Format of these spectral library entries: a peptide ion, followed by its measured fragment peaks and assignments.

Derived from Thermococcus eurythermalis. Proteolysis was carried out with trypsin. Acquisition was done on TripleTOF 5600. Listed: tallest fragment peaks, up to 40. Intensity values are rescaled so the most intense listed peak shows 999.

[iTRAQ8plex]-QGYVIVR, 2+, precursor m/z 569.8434
(136.075, 60) [Imm-Y] (143.101, 58) (145.109, 58)
(158.092, 48) [y1-NH3] (160.087, 175) (162.094, 53)
(163.096, 177) (175.117, 266) [y1] (201.178, 87)
(205.194, 46) (219.193, 55) (257.160, 53) [y2-NH3]
(320.163, 48) (349.151, 55) (433.254, 74)
(433.279, 124) [b1] (451.315, 51) (486.337, 52) [y4]
(653.339, 69) [b3] (653.372, 89) (706.417, 218) [y6]
(706.435, 61) (716.411, 57) (752.420, 111) [b4]
(752.437, 65) (817.469, 67) (834.448, 100)
(834.484, 450) (834.521, 63) (835.500, 77)
(865.518, 63) [b5] (920.517, 53) (990.572, 60)
(992.571, 118) (992.621, 46) (994.569, 59)
(994.594, 52) (994.617, 61) (996.588, 94)
(1138.685, 999) [parent]
Probability correct: 99%

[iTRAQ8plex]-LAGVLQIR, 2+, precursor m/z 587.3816
(136.074, 52) (141.099, 75) (143.101, 54)
(145.099, 41) (147.107, 103) (163.096, 52)
(165.115, 49) (175.117, 147) [y1] (201.180, 189)
(219.192, 87) (288.205, 45) [y2] (304.232, 39)
(305.209, 86) [intact tag] (369.171, 67) (381.221, 41)
(390.298, 52) [a1] (399.236, 39) [y3-NH3] (418.292, 293) [b1]
(451.318, 61) (489.328, 97) [b2] (529.346, 75) [y4]
(546.347, 95) [b3] (617.419, 52) (645.403, 39)
(645.425, 80) [b4] (685.418, 60) (685.444, 184) [y6]
(756.447, 83) (756.477, 475) [y7] (869.518, 94)
(869.557, 672) [b6-NH3] (869.595, 112) (886.560, 48) [b6]
(955.560, 74) (955.589, 70) (1014.642, 44)
(1029.653, 50) (1031.646, 64) (1033.673, 143)
(1173.756, 999) [parent]
Probability correct: 99%

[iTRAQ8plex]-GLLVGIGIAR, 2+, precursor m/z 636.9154
(110.070, 71) (136.074, 111) (143.099, 53)
(147.105, 53) (163.098, 73) (166.057, 53)
(166.100, 143) (175.118, 122) [y1] (201.181, 139)
(219.192, 145) (251.149, 81) (305.212, 85) [intact tag]
(323.219, 51) (362.231, 110) [b1] (376.241, 54)
(451.314, 122) (475.314, 80) [b2] (505.295, 51)
(586.363, 75) [y6] (588.382, 54) (588.411, 60)
(685.444, 85) [y7] (687.468, 90) [b4] (744.475, 60) [b5]
(798.509, 80) [y8] (798.534, 60) (911.595, 74) [y9]
(968.589, 79) (968.624, 487) (968.652, 132)
(969.615, 109) (970.523, 70) (1022.567, 88)
(1022.615, 55) (1054.632, 70) (1124.714, 58)
(1127.706, 53) (1128.721, 60) (1128.755, 76)
(1272.820, 999) [parent]
Probability correct: 99%

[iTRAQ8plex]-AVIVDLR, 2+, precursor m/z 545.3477
(143.101, 63) (147.109, 29) (156.113, 29)
(158.093, 51) [y1-NH3] (163.096, 23) (175.118, 202) [y1]
(201.123, 27) (201.182, 107) (203.184, 34)
(205.190, 27) (219.192, 56) (221.195, 24)
(271.178, 72) [y2-NH3] (288.204, 999) [y2] (304.227, 23)
(305.211, 47) [intact tag] (328.186, 28) [int IVD] (376.249, 241) [b1]
(404.280, 23) (447.331, 25) (451.316, 37)
(475.317, 222) [b2] (588.399, 133) [b3] (592.357, 23)
(615.381, 42) [y5] (687.472, 45) [b4] (714.453, 85) [y6]
(785.487, 455) (802.495, 358) [b5] (871.487, 24)
(871.513, 36) (941.591, 42) (943.577, 27)
(943.603, 25) (945.565, 33) (945.593, 28)
(945.618, 26) (947.590, 56) (949.599, 28)
(1089.688, 455) [parent]
Probability correct: 99%